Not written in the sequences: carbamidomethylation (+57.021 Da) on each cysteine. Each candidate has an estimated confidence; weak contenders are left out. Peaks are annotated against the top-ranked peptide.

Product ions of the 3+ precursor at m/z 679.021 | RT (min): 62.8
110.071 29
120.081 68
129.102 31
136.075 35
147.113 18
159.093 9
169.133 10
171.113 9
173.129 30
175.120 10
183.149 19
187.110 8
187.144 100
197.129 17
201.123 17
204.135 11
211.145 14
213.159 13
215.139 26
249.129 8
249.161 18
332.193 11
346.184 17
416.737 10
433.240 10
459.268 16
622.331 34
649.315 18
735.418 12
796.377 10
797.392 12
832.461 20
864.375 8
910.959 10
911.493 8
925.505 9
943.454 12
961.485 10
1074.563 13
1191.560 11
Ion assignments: {"187.144": "a2", "136.075": "imm(Y)", "622.331": "y5", "173.129": "internal TV-CO", "215.139": "b2", "832.461": "y7", "183.149": "internal PL-CO", "197.129": "b2-H2O", "201.123": "internal TV", "346.184": "y3", "459.268": "y4", "211.145": "internal PL", "1074.563": "b9", "735.418": "y6", "1191.560": "y10", "175.120": "y1", "416.737": "y7++", "961.485": "y16++", "910.959": "y15++", "159.093": "imm(W)", "171.113": "internal IG", "187.110": "internal VS"}
Match: LTVSW[Oxidation]LKDDEPLYIGNR
Reliability: favoured, 70%
Precursor neutral mass: 2034.041 Da

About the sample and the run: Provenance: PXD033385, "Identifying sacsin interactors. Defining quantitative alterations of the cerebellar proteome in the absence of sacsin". The study's record names Homo sapiens and Mus musculus. Sample conditions: strain: C57BL/6; material: cerebellum; genotype: Sacs knockout; extract: whole tissue lysate (8 M urea); method: Orbitrap Exploris 480. Enzyme: trypsin. Fragmentation method: HCD.